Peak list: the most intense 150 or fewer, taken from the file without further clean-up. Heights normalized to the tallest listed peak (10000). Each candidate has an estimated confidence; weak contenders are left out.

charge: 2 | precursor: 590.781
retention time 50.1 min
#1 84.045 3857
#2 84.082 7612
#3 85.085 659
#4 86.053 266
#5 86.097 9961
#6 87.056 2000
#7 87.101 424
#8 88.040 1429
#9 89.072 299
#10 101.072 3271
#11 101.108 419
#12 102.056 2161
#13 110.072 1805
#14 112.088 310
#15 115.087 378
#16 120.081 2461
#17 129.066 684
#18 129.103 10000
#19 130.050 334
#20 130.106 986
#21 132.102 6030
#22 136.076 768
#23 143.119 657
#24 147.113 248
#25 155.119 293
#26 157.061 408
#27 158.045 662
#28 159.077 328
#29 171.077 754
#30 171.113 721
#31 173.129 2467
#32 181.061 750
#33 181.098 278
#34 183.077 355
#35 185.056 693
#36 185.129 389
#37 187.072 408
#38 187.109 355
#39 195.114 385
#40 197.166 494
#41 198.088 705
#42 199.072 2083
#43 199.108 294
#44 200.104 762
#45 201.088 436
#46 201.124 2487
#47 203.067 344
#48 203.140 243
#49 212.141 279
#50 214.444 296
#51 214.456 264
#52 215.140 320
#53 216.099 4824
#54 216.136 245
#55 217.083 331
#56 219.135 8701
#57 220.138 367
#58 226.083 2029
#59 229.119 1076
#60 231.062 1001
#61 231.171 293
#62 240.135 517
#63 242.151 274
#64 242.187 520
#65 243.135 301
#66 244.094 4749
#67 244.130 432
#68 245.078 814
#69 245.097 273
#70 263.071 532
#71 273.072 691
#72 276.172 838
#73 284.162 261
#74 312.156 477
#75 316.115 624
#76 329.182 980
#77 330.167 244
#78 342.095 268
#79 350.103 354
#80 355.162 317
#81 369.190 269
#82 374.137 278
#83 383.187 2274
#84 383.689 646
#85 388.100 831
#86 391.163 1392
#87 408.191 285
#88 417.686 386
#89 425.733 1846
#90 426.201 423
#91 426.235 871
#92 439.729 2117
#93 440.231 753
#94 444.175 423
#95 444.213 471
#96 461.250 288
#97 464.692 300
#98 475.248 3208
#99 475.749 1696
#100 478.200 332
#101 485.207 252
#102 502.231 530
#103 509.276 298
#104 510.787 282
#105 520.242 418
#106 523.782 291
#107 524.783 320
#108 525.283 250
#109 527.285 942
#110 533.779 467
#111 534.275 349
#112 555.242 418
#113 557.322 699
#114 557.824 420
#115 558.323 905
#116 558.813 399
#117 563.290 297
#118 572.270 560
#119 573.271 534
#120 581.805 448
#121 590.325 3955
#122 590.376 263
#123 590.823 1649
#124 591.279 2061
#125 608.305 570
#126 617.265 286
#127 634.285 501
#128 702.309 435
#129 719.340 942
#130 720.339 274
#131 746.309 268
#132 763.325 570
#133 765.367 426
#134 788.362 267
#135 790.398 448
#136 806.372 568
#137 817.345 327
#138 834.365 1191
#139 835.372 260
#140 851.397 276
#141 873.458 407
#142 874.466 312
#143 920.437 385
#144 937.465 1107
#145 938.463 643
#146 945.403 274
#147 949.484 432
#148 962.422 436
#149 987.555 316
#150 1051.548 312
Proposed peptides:
1. NEFKDEAQSL (99%)
Formula: C50H77N13O20
Monoisotopic mass: 1179.5408 Da
Intensity explained: 49%
Bond coverage: 7 of 9
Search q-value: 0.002
Protein: PDZ domain-containing protein 8 (PDZD8, Q8NEN9)
Precursor neutral mass: 1179.547 Da
Peak assignments:
ion	m/z
E-H2O immonium	84.045
K-NH3 immonium	84.082
K-NH3 immonium 13C	85.085
L/I immonium	86.097
a1+	87.056
L/I immonium 13C	87.101
D immonium	88.040
Q immonium	101.072
K immonium	101.108
E immonium	102.056
F immonium	120.081
y1+	132.102
y2-H2O+	201.124
a2+	216.099
y2+	219.135
y2+ 13C	220.138
b2-H2O+	226.083
b2+	244.094
b2+ 13C	245.097
DEA internal	316.115
y3-H2O+	329.182
y3-NH3+	330.167
b3-NH3+	374.137
b3+	391.163
b7++	417.686
DEAQ internal	444.175
KDEA internal	444.213
b4-NH3+	502.231
EFKD internal	520.242
b5-NH3+	617.265
b5+	634.285
b6-NH3+	746.309
b6+	763.325
y7+	790.398
a7+	806.372
b7-NH3+	817.345
b7+	834.365
b7+ 13C	835.372
y8-NH3+	920.437
y8+	937.465
y8+ 13C	938.463
b8-NH3+	945.403
b8+	962.422

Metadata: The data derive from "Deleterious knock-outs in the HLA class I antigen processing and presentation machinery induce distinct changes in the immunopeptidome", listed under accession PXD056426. Sample: Homo sapiens. Experimental condition: strain: HAP1; material: cultured cells; extract: HLA class I immunopeptides (W6/32 immunoprecipitation). Undigested sample; no protease applied. The instrument was Q Exactive HF, and the fragmentation method was HCD.